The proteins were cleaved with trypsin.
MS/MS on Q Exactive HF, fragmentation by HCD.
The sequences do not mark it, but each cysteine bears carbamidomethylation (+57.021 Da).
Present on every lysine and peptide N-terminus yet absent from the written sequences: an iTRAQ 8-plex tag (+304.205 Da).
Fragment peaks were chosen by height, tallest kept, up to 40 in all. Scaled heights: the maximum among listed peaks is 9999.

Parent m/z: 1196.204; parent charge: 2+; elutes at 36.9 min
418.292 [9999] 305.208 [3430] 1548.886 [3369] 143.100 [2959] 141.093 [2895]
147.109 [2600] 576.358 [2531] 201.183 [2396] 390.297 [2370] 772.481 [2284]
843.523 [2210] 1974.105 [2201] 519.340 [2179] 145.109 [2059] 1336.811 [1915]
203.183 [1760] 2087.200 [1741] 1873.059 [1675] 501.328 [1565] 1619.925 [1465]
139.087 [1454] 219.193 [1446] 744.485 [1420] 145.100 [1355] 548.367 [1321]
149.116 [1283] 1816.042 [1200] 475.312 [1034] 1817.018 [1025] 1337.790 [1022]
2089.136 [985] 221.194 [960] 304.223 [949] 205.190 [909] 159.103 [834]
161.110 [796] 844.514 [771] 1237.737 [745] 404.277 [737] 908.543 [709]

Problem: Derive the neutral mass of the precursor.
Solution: 2390.393 Da [(m/z − 1.00728) × 2].

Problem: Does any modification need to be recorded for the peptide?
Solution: No, there is none to report.

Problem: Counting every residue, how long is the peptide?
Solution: Residues: 17.

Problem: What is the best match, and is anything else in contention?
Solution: ITGPVAPDVMVVFGRPK (prob. 0.99)

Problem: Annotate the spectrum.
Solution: a1 at 390.297, b1 at 418.292, b2-H2O at 501.328, b2 at 519.340, y2 at 548.367, b3 at 576.358, a5 at 744.485, b5 at 772.481, b6 at 843.523, y14(2+) at 908.543, y8 at 1237.737, y9 at 1336.811, y11 at 1548.886, y12 at 1619.925, y14 at 1816.042, y15 at 1873.059, y16 at 1974.105

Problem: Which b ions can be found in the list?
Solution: b1, b2, b3, b5 and b6.

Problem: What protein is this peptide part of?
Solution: Putative restriction endonuclease domain-containing protein (MAE_60640, B0JK32), residues 64 to 80; number of other genes with the same peptide: 3.

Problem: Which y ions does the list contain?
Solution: y2, y8, y9, y11, y12, y14, y15 and y16.